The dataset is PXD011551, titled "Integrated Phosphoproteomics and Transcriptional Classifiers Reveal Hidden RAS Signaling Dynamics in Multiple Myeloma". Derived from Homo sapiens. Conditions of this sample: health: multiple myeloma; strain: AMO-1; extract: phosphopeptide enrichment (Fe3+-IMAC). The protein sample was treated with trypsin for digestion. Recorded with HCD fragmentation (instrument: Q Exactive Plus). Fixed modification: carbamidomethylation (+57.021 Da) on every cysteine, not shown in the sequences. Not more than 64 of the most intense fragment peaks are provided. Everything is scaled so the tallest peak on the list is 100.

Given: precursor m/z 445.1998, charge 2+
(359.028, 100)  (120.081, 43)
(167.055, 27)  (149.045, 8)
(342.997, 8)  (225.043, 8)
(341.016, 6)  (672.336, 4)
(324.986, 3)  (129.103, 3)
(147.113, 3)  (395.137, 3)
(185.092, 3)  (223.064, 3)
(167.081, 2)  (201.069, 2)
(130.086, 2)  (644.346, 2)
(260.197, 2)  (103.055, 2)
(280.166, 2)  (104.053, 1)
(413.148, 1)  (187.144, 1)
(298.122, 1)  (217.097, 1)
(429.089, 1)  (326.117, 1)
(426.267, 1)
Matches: {"FS(ph)MPSLK": "good"}
Chemical formula: C37H61N8O13PS
Cleavages seen: 2 of 6
Protein: Neuroblast differentiation-associated protein AHNAK (AHNAK, Q09666)
Taxon: Homo sapiens
Precursor neutral mass: 888.385 Da
Residues the ladder does not order: F1-S5
Ions assigned:
(359.028, 100)[unknown]  (120.081, 43)[imm. F]
(167.055, 27)[unknown]  (149.045, 8)[unknown]
(342.997, 8)[unknown]  (225.043, 8)[unknown]
(341.016, 6)[unknown]  (672.336, 4)[unknown]
(324.986, 3)[unknown]  (129.103, 3)[y1-H2O]
(147.113, 3)[y1]  (395.137, 3)[unknown]
(185.092, 3)[unknown]  (223.064, 3)[unknown]
(167.081, 2)[unknown]  (201.069, 2)[unknown]
(130.086, 2)[y1-NH3]  (644.346, 2)[y6-H3PO4]
(260.197, 2)[y2]  (103.055, 2)[unknown]
(280.166, 2)[unknown]  (104.053, 1)[imm. M]
(413.148, 1)[unknown]  (187.144, 1)[unknown]
(298.122, 1)[unknown]  (217.097, 1)[b2-H3PO4]
(429.089, 1)[unknown]  (326.117, 1)[unknown]
(426.267, 1)[y4-H2O]